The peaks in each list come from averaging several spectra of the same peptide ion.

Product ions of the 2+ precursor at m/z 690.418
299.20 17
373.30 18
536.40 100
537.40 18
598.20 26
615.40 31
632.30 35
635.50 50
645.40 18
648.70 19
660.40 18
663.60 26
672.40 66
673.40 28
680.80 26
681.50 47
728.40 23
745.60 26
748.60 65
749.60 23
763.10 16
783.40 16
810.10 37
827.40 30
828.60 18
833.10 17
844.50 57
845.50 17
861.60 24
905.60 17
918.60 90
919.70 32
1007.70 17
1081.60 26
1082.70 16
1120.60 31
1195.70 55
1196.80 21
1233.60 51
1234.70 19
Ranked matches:
1. AINYGLIVYLLK | confident
Elemental formula: C68H110N14O16 | Calculated mass: 1378.8224 Da | Protein match: Uncharacterized helicase C15C4.05 (SPBC15C4.05, O60114) | Residues: 881-892 | Taxon: Schizosaccharomyces pombe | Order taken from the database: A1-I2
Peak labels:
299.20 17 b3+
373.30 18 y3+
536.40 100 y4+
537.40 18 y4+ isotope
598.20 26 ?
615.40 31 ?
632.30 35 b6+
635.50 50 y5+
645.40 18 ?
648.70 19 ?
660.40 18 ?
663.60 26 ?
672.40 66 ?
673.40 28 ?
680.80 26 ?
681.50 47 precursor-H2O++
728.40 23 b7-NH3+
745.60 26 ?
748.60 65 y6+
749.60 23 y6+ isotope
763.10 16 ?
783.40 16 ?
810.10 37 ?
827.40 30 ?
828.60 18 ?
833.10 17 ?
844.50 57 b8+
845.50 17 b8+ isotope
861.60 24 y7+
905.60 17 ?
918.60 90 y8+
919.70 32 y8+ isotope
1007.70 17 b9+
1081.60 26 y9+
1082.70 16 y9+ isotope
1120.60 31 b10+
1195.70 55 y10+
1196.80 21 y10+ isotope
1233.60 51 b11+
1234.70 19 b11+ isotope

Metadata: The specimen is from Schizosaccharomyces pombe. Fragment ions were generated by CID. Fragment tolerance: 0.5 m/z.